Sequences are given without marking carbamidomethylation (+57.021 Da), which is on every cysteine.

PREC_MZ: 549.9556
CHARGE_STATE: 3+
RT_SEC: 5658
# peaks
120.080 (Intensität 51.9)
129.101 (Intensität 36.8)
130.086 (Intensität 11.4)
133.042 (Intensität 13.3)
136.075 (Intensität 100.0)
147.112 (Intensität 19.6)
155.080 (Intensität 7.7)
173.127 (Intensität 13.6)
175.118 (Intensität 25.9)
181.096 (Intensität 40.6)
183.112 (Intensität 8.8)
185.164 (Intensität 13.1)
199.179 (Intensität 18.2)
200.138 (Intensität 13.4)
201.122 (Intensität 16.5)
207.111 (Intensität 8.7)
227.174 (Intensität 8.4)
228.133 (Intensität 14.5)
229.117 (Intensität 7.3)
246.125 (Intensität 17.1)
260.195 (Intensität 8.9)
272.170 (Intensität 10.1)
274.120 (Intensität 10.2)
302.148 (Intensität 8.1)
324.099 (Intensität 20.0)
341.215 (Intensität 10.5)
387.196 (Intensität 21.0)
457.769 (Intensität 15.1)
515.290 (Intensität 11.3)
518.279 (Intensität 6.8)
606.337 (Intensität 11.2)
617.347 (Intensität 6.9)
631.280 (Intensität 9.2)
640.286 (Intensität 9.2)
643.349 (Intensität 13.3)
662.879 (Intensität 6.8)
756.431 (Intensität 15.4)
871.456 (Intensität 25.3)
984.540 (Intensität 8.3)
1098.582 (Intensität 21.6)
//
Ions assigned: [(175.118, "y1"), (387.196, "y3"), (515.290, "y4"), (643.349, "y5"), (756.431, "y6"), (871.456, "y7"), (984.540, "y8"), (1098.582, "y9"), (606.337, "y10^2"), (662.879, "y11^2"), (324.099, "b2"), (199.179, "int LI-CO"), (200.138, "int IN-CO"), (201.122, "int ID-CO"), (227.174, "int LI"), (228.133, "int IN"), (229.117, "int ID"), (246.125, "int CL-CO"), (274.120, "int CL"), (341.215, "int LIN"), (133.042, "imm C(cam)"), (136.075, "imm Y")]
Best candidate: YCLINIDIQKPDR
Match confidence: 99%
Modified residues: only the fixed ones
Elemental formula: C72H118N20O22S
Calculated mass: 1646.8450 Da
Mass error: -0.0 ppm
Explained intensity: 59%
Backbone bonds with an ion: 10 of 12
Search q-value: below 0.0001
Protein: Prolyl endopeptidase (LOC115579481, A0A671VTG7)
Position in protein: 361-373
Species: Sparus aurata
Observed mass: 1646.845 Da
Residues the ladder does not order: Y1-C2, P11-D12

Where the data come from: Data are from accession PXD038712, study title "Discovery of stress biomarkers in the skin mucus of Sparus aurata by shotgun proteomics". Sample species: Sparus aurata. Sample details: material: skin mucus; treatment: hypoxia. For digestion, trypsin was used. Mass spectrometer: Q Exactive.